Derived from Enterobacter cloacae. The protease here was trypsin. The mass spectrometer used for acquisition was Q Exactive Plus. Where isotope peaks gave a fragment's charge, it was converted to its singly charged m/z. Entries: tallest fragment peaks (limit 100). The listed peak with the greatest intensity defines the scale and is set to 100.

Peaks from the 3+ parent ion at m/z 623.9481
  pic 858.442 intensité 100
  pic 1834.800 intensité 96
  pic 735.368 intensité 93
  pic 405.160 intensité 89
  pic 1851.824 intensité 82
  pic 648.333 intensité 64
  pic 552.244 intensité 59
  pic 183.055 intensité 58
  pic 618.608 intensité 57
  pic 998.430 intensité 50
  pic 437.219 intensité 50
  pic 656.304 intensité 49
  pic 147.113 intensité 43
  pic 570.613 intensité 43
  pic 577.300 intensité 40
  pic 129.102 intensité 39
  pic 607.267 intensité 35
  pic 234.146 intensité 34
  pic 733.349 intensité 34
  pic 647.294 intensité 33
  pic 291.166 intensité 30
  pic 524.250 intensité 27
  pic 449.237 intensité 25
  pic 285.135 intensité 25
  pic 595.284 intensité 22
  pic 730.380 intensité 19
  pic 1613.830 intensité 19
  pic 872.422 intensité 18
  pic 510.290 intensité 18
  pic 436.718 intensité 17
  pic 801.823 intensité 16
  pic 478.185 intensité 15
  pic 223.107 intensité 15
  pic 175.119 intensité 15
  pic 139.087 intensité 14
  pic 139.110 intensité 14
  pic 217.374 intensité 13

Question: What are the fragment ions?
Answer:
- 129.102: y1-H2O
- 147.113: y1
- 234.146: y2
- 285.135: internal FH
- 291.166: y3
- 405.160: b3
- 436.718: y10++
- 449.237: y5
- 570.613: y18+++
- 577.300: y7
- 648.333: y8
- 656.304: y15-NH3++
- 733.349: y16++
- 735.368: y9
- 872.422: y10
- 998.430: b9

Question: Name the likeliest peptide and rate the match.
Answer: C[Carbamidomethyl]PFHQGGVDHSAGAGTGSK (near certain)